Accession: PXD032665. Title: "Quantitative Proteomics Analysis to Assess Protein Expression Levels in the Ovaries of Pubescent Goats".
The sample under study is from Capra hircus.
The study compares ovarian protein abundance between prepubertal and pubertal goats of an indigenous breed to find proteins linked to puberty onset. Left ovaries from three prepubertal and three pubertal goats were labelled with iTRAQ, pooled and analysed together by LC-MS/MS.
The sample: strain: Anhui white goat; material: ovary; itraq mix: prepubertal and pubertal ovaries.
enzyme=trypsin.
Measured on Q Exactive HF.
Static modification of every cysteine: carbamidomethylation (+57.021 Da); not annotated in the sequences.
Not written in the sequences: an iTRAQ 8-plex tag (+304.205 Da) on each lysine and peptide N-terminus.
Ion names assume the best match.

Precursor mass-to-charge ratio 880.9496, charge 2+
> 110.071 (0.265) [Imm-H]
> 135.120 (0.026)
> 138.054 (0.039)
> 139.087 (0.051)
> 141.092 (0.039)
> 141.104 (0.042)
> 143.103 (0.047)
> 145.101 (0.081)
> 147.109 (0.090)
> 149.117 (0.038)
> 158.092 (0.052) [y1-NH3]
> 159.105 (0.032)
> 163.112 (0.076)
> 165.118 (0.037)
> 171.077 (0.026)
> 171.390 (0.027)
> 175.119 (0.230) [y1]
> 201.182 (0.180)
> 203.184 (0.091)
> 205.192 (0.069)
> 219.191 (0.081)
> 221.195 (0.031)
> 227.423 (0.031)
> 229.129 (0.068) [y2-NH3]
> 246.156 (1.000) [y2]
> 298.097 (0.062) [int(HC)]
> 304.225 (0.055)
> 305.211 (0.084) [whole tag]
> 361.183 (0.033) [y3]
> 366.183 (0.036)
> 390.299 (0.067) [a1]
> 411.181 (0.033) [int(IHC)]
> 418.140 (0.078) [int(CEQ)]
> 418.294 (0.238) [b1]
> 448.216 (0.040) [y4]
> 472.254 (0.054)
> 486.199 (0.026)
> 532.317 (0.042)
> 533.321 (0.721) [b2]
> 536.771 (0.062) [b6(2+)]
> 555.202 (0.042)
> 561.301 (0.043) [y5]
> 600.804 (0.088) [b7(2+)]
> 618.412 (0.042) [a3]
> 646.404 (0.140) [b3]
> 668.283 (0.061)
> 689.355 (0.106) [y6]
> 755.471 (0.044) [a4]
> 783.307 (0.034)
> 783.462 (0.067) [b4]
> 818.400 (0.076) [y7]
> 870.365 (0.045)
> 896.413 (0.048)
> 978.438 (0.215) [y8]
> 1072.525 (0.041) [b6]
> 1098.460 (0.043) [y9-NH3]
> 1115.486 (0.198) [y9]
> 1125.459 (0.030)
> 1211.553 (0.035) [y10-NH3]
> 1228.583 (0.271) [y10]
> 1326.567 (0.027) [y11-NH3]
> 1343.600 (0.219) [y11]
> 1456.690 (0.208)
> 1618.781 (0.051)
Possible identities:
#1 LDIHCEQLSDAR, high, 99%
Mass error: +0.9 ppm | Cleavages seen: 11 of 11 | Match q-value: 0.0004 | Precursor neutral mass: 1759.885 Da | Residues whose order the peaks leave open: none